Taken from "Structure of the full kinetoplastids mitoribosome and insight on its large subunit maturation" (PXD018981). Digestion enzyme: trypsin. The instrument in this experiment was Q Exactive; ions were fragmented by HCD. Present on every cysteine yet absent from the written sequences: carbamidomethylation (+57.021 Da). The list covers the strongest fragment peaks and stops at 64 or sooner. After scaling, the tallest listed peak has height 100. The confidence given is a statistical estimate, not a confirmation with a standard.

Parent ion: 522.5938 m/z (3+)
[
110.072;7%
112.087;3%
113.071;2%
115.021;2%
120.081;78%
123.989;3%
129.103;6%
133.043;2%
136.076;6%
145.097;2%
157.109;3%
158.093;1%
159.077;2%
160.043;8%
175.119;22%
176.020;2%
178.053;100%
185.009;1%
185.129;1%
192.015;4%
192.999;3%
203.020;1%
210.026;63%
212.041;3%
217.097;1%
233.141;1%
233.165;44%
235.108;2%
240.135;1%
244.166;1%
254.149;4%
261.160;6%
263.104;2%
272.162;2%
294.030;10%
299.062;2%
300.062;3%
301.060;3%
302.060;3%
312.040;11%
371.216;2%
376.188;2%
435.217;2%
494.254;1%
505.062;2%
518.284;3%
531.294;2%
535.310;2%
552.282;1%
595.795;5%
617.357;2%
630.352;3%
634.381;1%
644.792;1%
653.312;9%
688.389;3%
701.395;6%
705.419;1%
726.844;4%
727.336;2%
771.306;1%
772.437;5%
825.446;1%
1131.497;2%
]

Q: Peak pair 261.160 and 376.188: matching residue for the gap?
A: With a residue mass of 115.027, aspartate (D) matches the gap of 115.028.

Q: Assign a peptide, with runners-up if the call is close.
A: LFDSTCHAVFGRR [0.99]

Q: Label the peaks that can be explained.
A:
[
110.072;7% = imm. H
112.087;3% = imm. R-NH3
113.071;2% = n/a
115.021;2% = n/a
120.081;78% = imm. F
123.989;3% = n/a
129.103;6% = n/a
133.043;2% = imm. C(cam)
136.076;6% = n/a
145.097;2% = n/a
157.109;3% = y1-H2O
158.093;1% = y1-NH3
159.077;2% = n/a
160.043;8% = n/a
175.119;22% = y1
176.020;2% = n/a
178.053;100% = n/a
185.009;1% = n/a
185.129;1% = n/a
192.015;4% = n/a
192.999;3% = n/a
203.020;1% = n/a
210.026;63% = n/a
212.041;3% = n/a
217.097;1% = n/a
233.141;1% = n/a
233.165;44% = a2
235.108;2% = internal FD-CO
240.135;1% = n/a
244.166;1% = n/a
254.149;4% = n/a
261.160;6% = b2
263.104;2% = internal FD
272.162;2% = n/a
294.030;10% = n/a
299.062;2% = n/a
300.062;3% = n/a
301.060;3% = n/a
302.060;3% = n/a
312.040;11% = n/a
371.216;2% = y3-NH3
376.188;2% = b3
435.217;2% = n/a
494.254;1% = n/a
505.062;2% = n/a
518.284;3% = y4-NH3
531.294;2% = n/a
535.310;2% = y4
552.282;1% = y9^2
595.795;5% = y10^2
617.357;2% = y5-NH3
630.352;3% = n/a
634.381;1% = y5
644.792;1% = y11-NH3^2
653.312;9% = y11^2
688.389;3% = y6-NH3
701.395;6% = n/a
705.419;1% = y6
726.844;4% = y12^2
727.336;2% = n/a
771.306;1% = n/a
772.437;5% = n/a
825.446;1% = y7-NH3
1131.497;2% = n/a
]